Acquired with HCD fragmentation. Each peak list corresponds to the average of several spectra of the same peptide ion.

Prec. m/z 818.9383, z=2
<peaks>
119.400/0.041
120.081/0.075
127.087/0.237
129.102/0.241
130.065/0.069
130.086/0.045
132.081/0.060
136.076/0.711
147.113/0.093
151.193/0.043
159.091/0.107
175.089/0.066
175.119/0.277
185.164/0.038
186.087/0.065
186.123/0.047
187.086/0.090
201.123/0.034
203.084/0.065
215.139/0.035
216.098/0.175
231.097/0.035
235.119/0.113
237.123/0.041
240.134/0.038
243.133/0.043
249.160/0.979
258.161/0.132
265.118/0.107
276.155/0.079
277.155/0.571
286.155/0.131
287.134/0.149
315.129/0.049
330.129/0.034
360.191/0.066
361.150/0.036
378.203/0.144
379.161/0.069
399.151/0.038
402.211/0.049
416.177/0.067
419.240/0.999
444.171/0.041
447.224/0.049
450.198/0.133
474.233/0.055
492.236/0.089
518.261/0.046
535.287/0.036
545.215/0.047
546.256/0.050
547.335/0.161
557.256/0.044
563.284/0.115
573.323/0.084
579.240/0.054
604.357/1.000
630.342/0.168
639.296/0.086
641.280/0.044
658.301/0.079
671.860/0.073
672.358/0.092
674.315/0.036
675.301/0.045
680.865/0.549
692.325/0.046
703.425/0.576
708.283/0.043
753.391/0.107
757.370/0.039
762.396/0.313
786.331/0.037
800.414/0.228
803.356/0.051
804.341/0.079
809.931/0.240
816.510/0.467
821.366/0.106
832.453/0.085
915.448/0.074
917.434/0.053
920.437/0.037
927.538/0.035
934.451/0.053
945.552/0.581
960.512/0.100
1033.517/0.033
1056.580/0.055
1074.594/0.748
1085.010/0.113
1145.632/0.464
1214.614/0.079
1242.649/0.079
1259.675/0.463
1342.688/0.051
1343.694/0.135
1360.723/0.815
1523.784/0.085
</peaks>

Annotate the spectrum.
- y1, 175.119
- y3, 419.240
- y4, 547.335
- y5, 604.357
- y6, 703.425
- y7, 816.510
- y8, 945.552
- y9, 1074.594
- y10, 1145.632
- y10(2+), 573.323
- y11, 1259.675
- y11(2+), 630.342
- y12, 1360.723
- y12(2+), 680.865
- y13, 1523.784
- y13(2+), 762.396
- b2, 277.155
- b3, 378.203
- b5, 563.284
- b6, 692.325
- b7, 821.366
- b8, 934.451
- b9, 1033.517
- y3-17, 402.211
- y8-18, 927.538
- y9-18, 1056.580
- y11-17, 1242.649
- y12-17, 1343.694
- y12-18(2+), 671.860
- y12-17(2+), 672.358
- y13-18(2+), 753.391
- b3-18, 360.191
- b4-18, 474.233
- b5-17, 546.256
- b6-18, 674.315
- b6-17, 675.301
- b7-18, 803.356
- b7-17, 804.341
- a2, 249.160
- a5, 535.287
- prec-18(2+), 809.931
- internal NA, 186.087
- internal GK, 186.123
- internal EL-28, 215.139
- internal TN, 216.098
- internal YT-28, 237.123
- internal EL, 243.133
- internal YT, 265.118
- internal TNA, 287.134
- internal NAE, 315.129
- internal AEE, 330.129
- internal YTN-18, 361.150
- internal YTN, 379.161
- internal TNAE, 416.177
- internal NAEE, 444.171
- internal YTNA, 450.198
- imm(F), 120.081
- imm(Y), 136.076

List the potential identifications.
IYTNAEELVGKPFR
Confidence: 0.99